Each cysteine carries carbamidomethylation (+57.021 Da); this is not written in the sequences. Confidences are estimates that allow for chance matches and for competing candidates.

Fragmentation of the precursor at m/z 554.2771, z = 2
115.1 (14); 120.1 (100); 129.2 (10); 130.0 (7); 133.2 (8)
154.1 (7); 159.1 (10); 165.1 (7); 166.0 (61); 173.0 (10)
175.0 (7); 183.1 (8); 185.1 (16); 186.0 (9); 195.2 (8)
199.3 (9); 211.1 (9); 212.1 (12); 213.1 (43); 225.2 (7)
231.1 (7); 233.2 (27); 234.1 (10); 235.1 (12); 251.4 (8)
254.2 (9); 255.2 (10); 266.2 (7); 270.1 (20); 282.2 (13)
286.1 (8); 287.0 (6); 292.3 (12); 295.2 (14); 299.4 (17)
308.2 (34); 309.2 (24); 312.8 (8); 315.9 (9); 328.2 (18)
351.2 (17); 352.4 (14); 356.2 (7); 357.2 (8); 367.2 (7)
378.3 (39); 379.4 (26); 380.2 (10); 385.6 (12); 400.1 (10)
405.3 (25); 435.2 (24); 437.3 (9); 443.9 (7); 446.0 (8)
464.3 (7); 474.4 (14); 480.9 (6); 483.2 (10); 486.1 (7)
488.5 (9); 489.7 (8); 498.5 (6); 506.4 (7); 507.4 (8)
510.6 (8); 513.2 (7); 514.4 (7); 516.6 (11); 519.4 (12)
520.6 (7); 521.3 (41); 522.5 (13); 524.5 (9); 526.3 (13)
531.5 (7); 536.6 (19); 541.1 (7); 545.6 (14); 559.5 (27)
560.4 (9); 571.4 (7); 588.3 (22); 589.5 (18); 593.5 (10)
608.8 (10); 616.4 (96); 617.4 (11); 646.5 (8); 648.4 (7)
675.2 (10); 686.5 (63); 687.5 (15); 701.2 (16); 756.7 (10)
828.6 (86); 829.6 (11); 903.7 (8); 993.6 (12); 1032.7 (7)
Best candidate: [Carbamyl]-APPLPPGGPDF
Assignment confidence: 90%
Alternative assignments: n/a
Modifications: carbamylation on the N-terminus; Monoisotopic mass: 1106.5397 Da; Precursor mass error: -0.0 ppm; Matched intensity: 30%; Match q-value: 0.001; From protein: Chaperonin GroEL (groL, A0AAX3WAC8); Precursor neutral mass: 1106.540 Da
Peak assignments:
mz,ion
115.1,b1
120.1,immonium F
166.0,y1
212.1,b2
378.3,y3
435.2,y4
519.4,b5
545.6,p-H2O^2+
571.4,y6-H2O
616.4,b6
617.4,b6 M+1
686.5,y7
687.5,y7 M+1
993.6,y10

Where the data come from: The sample comes from Methylorubrum extorquens PA1. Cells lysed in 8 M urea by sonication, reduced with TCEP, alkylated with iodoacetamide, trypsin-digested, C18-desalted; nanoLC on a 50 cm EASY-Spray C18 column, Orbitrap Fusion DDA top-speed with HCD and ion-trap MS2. The digestion used trypsin. Data were collected with HCD fragmentation on Orbitrap Fusion. Low-resolution MS/MS; allow 0.5 m/z on fragment masses.